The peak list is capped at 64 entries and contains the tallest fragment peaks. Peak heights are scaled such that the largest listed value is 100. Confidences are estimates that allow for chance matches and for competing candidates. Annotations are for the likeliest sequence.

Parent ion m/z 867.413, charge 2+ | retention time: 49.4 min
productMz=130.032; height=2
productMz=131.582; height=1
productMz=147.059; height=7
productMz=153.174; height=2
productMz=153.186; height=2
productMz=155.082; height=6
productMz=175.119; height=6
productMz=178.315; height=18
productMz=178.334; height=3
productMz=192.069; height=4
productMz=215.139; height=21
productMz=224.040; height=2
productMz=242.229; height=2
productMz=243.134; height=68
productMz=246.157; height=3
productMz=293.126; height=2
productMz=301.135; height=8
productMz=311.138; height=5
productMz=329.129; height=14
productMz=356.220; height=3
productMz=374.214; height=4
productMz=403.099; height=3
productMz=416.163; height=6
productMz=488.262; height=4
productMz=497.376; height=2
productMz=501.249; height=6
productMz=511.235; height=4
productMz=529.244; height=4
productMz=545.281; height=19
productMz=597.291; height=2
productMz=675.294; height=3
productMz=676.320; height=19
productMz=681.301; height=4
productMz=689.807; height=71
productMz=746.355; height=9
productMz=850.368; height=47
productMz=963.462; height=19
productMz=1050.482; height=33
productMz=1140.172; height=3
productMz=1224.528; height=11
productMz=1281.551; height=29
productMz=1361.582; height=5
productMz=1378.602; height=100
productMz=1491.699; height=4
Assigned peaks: 175.119 [y1], 246.157 [y2], 374.214 [y3], 488.262 [y4], 545.281 [y5], 676.320 [y6], 850.368 [y7], 963.462 [y8], 1050.482 [y9], 1224.528 [y10], 1281.551 [y11], 1378.602 [y12], 689.807 [y12^2], 1491.699 [y13], 746.355 [y13^2], 243.134 [b2], 356.220 [b3], 1361.582 [y12-NH3], 681.301 [y12-NH3^2], 215.139 [a2], 155.082 [internal PG], 329.129 [internal PGC[Propionamide]], 416.163 [internal PGC[Propionamide]S], 529.244 [internal PGC[Propionamide]SL]
Shortlist:
#1 IEIPGC[Propionamide]SLC[Propionamide]MGNQAR | very high, 99%
Molecular formula: C70H120N22O23S3
Monoisotopic mass: 1732.8059 Da
Intensity explained: 86%
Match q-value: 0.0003
Observed mass: 1732.811 Da

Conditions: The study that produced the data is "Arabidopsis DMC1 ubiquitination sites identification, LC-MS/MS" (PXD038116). The sample: organism: Arabidopsis thaliana; material: recombinant DMC1 protein purified from Escherichia coli; treatment: in vitro ubiquitination assay. Peptides were produced with trypsin as the protease. Spectrometer: Orbitrap Fusion Lumos.